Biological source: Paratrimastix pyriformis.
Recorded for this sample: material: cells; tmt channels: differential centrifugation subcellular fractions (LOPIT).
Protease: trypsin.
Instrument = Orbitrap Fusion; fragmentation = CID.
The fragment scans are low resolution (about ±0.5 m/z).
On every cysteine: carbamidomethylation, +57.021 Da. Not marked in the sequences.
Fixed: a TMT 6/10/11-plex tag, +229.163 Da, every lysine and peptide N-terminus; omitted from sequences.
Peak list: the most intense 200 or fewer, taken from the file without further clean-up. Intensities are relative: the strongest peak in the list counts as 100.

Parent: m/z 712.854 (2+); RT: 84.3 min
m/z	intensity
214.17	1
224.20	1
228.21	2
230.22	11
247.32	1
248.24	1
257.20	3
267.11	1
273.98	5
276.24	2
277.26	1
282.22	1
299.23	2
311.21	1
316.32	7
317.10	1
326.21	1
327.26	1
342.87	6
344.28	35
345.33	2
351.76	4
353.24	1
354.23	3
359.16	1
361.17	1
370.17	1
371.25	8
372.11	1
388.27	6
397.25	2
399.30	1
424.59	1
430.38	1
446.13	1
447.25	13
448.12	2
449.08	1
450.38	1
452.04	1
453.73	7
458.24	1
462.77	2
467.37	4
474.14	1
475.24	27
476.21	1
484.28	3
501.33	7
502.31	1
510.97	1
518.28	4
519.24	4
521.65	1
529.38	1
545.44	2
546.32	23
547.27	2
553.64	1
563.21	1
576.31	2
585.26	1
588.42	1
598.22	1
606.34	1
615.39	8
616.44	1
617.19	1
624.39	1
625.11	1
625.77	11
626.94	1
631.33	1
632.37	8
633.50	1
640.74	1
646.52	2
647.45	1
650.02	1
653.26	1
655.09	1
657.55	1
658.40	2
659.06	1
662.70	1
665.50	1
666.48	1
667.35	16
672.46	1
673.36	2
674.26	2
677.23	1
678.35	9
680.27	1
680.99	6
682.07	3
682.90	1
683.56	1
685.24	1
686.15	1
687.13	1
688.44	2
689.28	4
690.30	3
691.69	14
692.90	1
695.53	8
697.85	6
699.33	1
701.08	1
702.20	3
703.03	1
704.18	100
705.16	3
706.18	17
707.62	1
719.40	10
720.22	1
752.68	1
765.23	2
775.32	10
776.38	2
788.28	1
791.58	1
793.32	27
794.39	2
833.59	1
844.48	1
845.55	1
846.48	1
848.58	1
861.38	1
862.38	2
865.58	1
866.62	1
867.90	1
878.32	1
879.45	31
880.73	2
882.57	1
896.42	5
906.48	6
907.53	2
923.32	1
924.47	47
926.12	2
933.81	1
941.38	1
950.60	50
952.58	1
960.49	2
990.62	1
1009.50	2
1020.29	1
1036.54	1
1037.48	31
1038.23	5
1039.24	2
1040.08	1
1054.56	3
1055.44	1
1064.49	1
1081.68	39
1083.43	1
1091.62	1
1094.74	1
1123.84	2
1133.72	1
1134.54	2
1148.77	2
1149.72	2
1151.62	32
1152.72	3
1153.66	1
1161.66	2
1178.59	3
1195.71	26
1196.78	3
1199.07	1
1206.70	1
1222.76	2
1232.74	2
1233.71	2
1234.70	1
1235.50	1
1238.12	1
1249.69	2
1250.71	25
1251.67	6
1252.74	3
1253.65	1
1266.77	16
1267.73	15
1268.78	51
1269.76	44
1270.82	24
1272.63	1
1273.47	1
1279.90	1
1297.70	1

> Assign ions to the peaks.
388.27,y3
501.33,y4
632.37,y5
719.40,y6
879.45,y7
950.60,y8
1081.68,y9
344.28,b1
475.24,b2
546.32,b3
706.18,b4
793.32,b5
924.47,b6
1037.48,b7
1151.62,b8
1250.71,b9
257.20,y2-NH3
371.25,y3-NH3
484.28,y4-NH3
615.39,y5-NH3
689.28,b4-NH3
775.32,b5-H2O
906.48,b6-H2O
1232.74,b9-H2O
1233.71,b9-NH3
316.32,a1
447.25,a2
518.28,a3
678.35,a4
896.42,a6
1009.50,a7
704.18,prec-H2O^2
372.11,y3-NH3 M+1
476.21,b2 M+1
502.31,y4 M+1
547.27,b3 M+1
616.44,y5-NH3 M+1
633.50,y5 M+1
720.22,y6 M+1
794.39,b5 M+1
907.53,b6-H2O M+1
1152.72,b8 M+1
1234.70,b9-NH3 M+1
1251.67,b9 M+1

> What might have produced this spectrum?
NMACSMLNVR, probability 99%